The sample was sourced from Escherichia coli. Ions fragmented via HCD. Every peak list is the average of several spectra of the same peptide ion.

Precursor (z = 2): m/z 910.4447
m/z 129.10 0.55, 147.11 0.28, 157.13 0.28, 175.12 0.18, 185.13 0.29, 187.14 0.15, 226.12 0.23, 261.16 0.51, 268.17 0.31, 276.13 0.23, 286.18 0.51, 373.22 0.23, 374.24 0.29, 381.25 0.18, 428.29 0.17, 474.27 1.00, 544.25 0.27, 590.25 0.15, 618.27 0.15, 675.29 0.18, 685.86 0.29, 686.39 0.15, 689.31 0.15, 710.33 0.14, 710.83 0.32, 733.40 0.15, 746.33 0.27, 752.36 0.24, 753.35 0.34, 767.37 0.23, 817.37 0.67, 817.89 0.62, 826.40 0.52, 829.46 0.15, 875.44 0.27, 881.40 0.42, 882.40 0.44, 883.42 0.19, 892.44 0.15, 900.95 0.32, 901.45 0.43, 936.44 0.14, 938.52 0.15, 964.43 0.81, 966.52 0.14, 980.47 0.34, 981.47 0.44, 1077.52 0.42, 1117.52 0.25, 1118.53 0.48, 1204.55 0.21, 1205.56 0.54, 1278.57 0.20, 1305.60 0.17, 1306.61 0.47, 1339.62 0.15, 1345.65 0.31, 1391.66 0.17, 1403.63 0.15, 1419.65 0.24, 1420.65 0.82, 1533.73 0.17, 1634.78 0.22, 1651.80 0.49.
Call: G(ox)ITINTSHVEYDTPTR
Confidence: 99%
PTMs: oxidation on G1
Formula: C77H122N22O29
Cleavages seen: 10 of 15
Residues the ladder does not order: G1-I4, Y11-D12, P14-T15
Assignments: y1 (175.12) | y3 (373.22) | y4 (474.27) | y12²⁺ (710.33) | y6 (752.36) | y7 (881.40) | y7 isotope (882.40) | y7 2nd isotope (883.42) | precursor-H2O²⁺ (901.45) | y8 (980.47) | y9 (1117.52) | y10 (1204.55) | y11 (1305.60) | y12 (1419.65)